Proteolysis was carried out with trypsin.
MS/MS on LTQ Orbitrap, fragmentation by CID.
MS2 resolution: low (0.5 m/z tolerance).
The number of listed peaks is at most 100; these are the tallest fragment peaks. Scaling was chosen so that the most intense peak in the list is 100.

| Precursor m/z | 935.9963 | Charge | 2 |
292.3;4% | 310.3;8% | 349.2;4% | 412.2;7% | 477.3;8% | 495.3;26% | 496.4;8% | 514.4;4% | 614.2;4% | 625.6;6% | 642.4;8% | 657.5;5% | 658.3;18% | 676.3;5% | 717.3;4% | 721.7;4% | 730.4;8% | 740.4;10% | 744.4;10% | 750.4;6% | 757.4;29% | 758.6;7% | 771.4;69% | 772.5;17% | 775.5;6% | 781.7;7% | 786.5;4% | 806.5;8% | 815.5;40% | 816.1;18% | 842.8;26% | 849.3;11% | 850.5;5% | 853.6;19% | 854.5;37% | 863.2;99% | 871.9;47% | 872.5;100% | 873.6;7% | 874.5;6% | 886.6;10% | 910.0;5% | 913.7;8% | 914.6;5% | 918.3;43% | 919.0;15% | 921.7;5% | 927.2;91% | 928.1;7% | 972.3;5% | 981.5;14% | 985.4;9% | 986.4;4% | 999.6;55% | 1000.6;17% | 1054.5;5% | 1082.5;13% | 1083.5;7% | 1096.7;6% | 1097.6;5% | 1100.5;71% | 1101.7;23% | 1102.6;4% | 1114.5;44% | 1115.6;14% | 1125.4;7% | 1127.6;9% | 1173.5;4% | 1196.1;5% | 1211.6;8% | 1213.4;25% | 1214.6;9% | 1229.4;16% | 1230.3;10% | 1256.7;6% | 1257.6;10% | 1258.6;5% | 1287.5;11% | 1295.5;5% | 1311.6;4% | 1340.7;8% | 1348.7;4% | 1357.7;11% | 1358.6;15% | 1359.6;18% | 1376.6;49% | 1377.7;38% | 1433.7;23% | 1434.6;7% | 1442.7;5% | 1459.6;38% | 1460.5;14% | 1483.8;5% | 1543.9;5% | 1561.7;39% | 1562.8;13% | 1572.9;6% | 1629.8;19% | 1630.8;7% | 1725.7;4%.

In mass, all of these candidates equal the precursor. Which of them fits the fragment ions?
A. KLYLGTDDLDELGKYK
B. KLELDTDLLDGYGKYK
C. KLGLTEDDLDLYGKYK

Pick C, KLGLTEDDLDLYGKYK.

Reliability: 99%
Fragment assignments: {"292.3": "y2-18", "310.3": "y2", "412.2": "b4", "477.3": "y4-18", "495.3": "y4 or b5-18", "614.2": "a6", "642.4": "b6", "658.3": "y5", "730.4": "y12^2", "740.4": "b7-17", "757.4": "b7", "758.6": "b7 iso1", "771.4": "y6", "772.5": "y6 iso1", "806.5": "y14-18^2", "815.5": "y14^2", "854.5": "b8-18", "863.2": "b15^2 or y15-18^2", "871.9": "y15^2", "872.5": "b8", "873.6": "b8 iso1", "886.6": "y7", "927.2": "prec-18^2", "981.5": "y8-18", "985.4": "b9", "986.4": "b9 iso1", "999.6": "y8", "1000.6": "y8 iso1", "1082.5": "b10-18", "1100.5": "b10", "1101.7": "b10 iso1", "1114.5": "y9", "1115.6": "y9 iso1", "1211.6": "y10-18", "1213.4": "b11", "1229.4": "y10", "1230.3": "y10 iso1", "1340.7": "y11-18", "1348.7": "a12", "1358.6": "y11", "1359.6": "b12-17", "1376.6": "b12", "1377.7": "b12 iso1", "1433.7": "b13", "1434.6": "b13 iso1", "1442.7": "y12-17", "1459.6": "y12", "1460.5": "y12 iso1", "1543.9": "b14-18", "1561.7": "b14", "1562.8": "b14 iso1", "1572.9": "y13", "1629.8": "y14", "1630.8": "y14 iso1"}